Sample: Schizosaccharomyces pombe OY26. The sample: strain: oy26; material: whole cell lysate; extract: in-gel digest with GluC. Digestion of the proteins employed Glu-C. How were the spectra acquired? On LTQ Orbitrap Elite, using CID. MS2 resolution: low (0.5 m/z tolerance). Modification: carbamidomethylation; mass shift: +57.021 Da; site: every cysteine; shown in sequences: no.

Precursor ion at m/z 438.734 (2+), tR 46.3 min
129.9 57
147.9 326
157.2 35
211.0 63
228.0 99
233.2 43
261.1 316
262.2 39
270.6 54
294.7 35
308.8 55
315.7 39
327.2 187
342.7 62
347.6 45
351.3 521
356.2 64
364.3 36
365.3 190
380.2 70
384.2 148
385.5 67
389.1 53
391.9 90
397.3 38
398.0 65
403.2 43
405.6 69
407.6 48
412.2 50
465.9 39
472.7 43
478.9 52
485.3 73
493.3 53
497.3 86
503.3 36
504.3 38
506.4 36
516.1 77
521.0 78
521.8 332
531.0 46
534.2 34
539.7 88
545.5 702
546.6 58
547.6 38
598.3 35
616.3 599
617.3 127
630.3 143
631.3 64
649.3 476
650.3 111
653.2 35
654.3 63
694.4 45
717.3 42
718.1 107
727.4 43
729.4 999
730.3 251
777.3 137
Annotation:
ion	m/z
y1 +E	147.9
y2 +L	261.1
y5 +RTM	649.3
y6 +Q	777.3
b2 +VQ	228.0
b3 +R	384.2
b4 +T	485.3
b5 +M	616.3
b6 +L	729.4
b6++	365.3
b2-NH3	211.0
b5-H2O	598.3
a3	356.2
b5 M+1	617.3
y5 M+1	650.3
b6 M+1	730.3
Assignment: VQRTMLE [high, 99%]
Modified residues: none
Backbone bonds with an ion: 6 of 6
Precursor neutral mass: 875.453 Da